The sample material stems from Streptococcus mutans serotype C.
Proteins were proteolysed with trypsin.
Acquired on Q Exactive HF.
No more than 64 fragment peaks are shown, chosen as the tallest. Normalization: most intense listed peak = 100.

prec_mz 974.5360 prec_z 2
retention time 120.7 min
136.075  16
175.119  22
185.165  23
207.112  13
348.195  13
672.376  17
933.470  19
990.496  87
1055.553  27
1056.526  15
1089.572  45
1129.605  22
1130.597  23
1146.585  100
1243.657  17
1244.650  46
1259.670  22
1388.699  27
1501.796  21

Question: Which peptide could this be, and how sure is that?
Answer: LVSFIELGVGFNPELTGR (very likely)

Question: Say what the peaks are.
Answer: 175.12: y1 | 185.17: a2 | 672.38: y6 | 933.47: y8 | 990.50: y9 | 1089.57: y10 | 1146.59: y11 | 1259.67: y12 | 1388.70: y13 | 1501.80: y14

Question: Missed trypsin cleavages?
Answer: The peptide contains none.